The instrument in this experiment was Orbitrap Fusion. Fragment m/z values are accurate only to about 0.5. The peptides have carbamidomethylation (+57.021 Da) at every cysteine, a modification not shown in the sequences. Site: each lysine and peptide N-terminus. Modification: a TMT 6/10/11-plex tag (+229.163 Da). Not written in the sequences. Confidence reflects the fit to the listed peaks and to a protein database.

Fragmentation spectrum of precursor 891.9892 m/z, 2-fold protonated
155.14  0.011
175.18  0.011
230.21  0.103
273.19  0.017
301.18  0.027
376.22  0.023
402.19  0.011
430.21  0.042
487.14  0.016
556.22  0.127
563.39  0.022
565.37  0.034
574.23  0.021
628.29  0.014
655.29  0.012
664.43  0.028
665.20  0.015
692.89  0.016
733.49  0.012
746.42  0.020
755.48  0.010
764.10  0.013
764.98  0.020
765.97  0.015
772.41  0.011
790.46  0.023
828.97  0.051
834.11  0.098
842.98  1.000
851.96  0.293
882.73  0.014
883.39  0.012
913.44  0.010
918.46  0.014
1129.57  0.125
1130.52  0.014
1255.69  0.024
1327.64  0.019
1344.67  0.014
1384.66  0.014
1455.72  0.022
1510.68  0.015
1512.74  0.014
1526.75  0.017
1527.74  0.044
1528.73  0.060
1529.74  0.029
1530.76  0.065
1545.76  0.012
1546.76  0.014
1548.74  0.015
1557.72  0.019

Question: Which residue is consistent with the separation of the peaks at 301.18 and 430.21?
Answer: Here the gap is 129.03, a match for glutamate (E) with its residue mass of 129.04.

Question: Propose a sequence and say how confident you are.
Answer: AEGS(ph)PNQGKK (99%)

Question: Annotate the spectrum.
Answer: 273.19 -> a1 | 301.18 -> b1 | 376.22 -> y1 | 430.21 -> b2 | 556.22 -> b4-H3PO4 | 565.37 -> y6^2+ | 733.49 -> y2 | 790.46 -> y3 | 842.98 -> parent-H3PO4^2+ | 1129.57 -> y6 | 1130.52 -> y6 iso1 | 1255.69 -> y8-H3PO4 | 1384.66 -> y9-H3PO4

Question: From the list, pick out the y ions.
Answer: y1, y2, y3 and y6.

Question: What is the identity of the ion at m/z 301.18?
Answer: Assignment for m/z 301.18: b1, i.e. the first residue (A), charge 1+.

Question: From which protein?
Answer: Ribosome-binding protein 1 (RRBP1, Q9P2E9), residues 580 to 589.